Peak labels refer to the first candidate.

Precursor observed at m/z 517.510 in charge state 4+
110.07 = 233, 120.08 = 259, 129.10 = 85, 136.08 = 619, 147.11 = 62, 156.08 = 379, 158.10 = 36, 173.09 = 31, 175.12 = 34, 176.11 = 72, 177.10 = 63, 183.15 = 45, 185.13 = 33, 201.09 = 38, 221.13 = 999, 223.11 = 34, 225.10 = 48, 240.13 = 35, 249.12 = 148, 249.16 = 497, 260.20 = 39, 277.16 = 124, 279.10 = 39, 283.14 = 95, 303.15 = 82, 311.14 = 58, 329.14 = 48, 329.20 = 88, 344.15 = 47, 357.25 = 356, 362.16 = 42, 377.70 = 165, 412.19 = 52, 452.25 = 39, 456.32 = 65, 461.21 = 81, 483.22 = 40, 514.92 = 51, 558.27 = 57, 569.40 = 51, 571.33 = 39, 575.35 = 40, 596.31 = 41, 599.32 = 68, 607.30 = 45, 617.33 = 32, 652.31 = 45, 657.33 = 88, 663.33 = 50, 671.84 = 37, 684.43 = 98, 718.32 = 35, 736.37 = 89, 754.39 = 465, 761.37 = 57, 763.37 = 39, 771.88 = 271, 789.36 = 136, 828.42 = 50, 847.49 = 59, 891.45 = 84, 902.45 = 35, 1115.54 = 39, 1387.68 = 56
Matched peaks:
221.13 → a2
136.08 → imm(Y)
249.16 → internal YI-CO
754.39 → y7
156.08 → y1
771.88 → y14++
120.08 → imm(F)
110.07 → imm(H)
377.70 → y7++
249.12 → b2
277.16 → internal YI
283.14 → internal FY-CO
657.33 → y6
891.45 → y8
303.15 → y2
461.21 → y4
599.32 → internal PPVSAF
311.14 → internal FY
558.27 → y10++
412.19 → b3
514.92 → y14+++
828.42 → y15++
663.33 → y12-NH3++
225.10 → internal SH
344.15 → internal SHH-H2O
362.16 → internal SHH
596.31 → b5
1115.54 → y10
763.37 → y14-NH3++
452.25 → internal PPVSA
201.09 → internal AE
671.84 → y12++
185.13 → internal IA
173.09 → internal AE-CO
Best match: TFYIAEQVSHHPPVSAFH (99%)
Formula: C97H135N25O26
From protein: Oxysterol-binding protein-related protein 5 (OSBPL5, Q9H0X9)
Position in protein: 469-486

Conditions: Sample species: Homo sapiens. Fragmentation by HCD.